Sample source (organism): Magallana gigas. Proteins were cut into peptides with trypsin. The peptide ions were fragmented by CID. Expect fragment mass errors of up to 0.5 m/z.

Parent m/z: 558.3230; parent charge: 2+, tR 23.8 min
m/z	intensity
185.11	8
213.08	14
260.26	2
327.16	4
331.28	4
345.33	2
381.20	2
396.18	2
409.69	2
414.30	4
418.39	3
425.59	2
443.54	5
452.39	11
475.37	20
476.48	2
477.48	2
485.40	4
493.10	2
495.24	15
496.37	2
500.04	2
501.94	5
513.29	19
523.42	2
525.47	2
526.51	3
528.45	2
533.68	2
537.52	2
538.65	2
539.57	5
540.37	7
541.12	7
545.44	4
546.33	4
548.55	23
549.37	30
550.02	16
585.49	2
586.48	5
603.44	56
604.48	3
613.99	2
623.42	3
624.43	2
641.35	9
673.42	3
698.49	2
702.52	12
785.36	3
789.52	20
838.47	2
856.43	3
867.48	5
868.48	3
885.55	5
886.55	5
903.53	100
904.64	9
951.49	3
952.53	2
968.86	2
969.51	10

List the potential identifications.
  IVNSVQGSALK [confident]

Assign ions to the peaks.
[(903.53, "y9+"), (603.44, "y6+"), (549.37, "precursor-H2O++"), (475.37, "y5+"), (789.52, "y8+"), (513.29, "b5+"), (495.24, "b5-H2O+"), (213.08, "b2+"), (702.52, "y7+"), (452.39, "y9++"), (969.51, "b10+"), (904.64, "y9+ isotope"), (641.35, "b6+"), (185.11, "a2+"), (885.55, "y9-H2O+"), (501.94, "y10++"), (327.16, "b3+"), (414.30, "b4+"), (331.28, "y3+"), (604.48, "y6+ isotope"), (418.39, "y4+"), (951.49, "b10-H2O+"), (785.36, "b8+"), (856.43, "b9+"), (623.42, "b6-H2O+"), (260.26, "y2+"), (396.18, "b4-H2O+"), (698.49, "b7+"), (476.48, "y5+ isotope")]

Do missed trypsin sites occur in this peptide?
No missed sites.

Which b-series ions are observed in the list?
b2, b3, b4, b5, b6, b7, b8, b9 and b10.

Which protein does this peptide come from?
Long-chain-fatty-acid--CoA ligase (A0A8W8LNN9), residues 361 to 371; the same sequence is also encoded elsewhere (other genes: 1).

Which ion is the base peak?
m/z 903.53: y9+, the last 9 residues (NSVQGSALK), charge 1+.